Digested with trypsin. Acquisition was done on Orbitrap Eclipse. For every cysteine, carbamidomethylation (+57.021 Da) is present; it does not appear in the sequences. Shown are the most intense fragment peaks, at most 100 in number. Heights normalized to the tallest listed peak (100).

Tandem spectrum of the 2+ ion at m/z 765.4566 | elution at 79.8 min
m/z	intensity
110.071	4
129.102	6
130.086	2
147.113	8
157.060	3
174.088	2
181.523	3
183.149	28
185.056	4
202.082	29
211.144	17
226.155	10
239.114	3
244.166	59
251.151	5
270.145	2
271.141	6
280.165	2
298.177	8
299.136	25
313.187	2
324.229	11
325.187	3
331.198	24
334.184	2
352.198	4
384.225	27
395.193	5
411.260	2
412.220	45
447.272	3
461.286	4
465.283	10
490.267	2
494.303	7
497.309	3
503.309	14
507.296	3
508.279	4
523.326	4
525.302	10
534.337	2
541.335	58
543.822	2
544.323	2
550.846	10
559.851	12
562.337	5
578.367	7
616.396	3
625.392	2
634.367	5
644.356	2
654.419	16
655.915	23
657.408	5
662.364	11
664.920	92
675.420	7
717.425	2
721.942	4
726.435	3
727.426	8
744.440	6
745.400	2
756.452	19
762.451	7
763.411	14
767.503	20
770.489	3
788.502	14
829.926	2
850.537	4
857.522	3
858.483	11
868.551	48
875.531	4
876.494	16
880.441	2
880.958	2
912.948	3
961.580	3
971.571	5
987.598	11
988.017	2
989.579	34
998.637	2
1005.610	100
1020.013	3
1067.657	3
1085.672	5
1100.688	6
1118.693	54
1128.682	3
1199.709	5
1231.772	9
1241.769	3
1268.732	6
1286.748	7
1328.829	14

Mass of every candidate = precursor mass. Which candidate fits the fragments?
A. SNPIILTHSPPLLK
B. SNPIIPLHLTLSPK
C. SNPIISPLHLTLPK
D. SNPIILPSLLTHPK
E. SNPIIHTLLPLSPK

Answer: E
Number of matched b and y ions: 16 for A, 19 for B, 17 for C, 16 for D and 27 for E.

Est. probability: 99%
Annotation:
110.071 → immonium H
129.102 → y_1-H2O
130.086 → y_1-NH3
147.113 → y_1
174.088 → a_2
183.149 → int PI-CO
185.056 → b_2-NH3
202.082 → b_2
211.144 → int PI
226.155 → y_2-H2O
239.114 → int HT
244.166 → y_2
251.151 → int IH
271.141 → a_3
280.165 → int PLS-H2O
298.177 → int PLS
299.136 → b_3
313.187 → y_3-H2O
324.229 → int PII
325.187 → int NPI
331.198 → y_3
352.198 → int IHT
384.225 → a_4
395.193 → b_4-NH3
411.260 → int LPLS
412.220 → b_4
461.286 → int PIIH
465.283 → int IIHT
494.303 → y_9-H2O++
497.309 → a_5
503.309 → y_9++
507.296 → b_5-H2O
508.279 → b_5-NH3
523.326 → y_5-H2O
525.302 → b_5
541.335 → y_5
543.822 → b_10++
544.323 → b_10++ iso1
550.846 → y_10-H2O++
559.851 → y_10++
562.337 → int PIIHT
616.396 → y_11++
634.367 → a_6
644.356 → b_6-H2O
654.419 → y_6
655.915 → y_12-H2O++
662.364 → b_6
664.920 → y_12++
675.420 → int PIIHTL
721.942 → y_13++
745.400 → b_7-H2O
756.452 → precursor-H2O++
763.411 → b_7
767.503 → y_7
850.537 → y_8-H2O
858.483 → b_8-H2O
868.551 → y_8
876.494 → b_8
961.580 → a_9
971.571 → b_9-H2O
987.598 → y_9-H2O
989.579 → b_9
1005.610 → y_9
1100.688 → y_10-H2O
1118.693 → y_10
1199.709 → b_11
1231.772 → y_11
1268.732 → b_12-H2O
1286.748 → b_12
1328.829 → y_12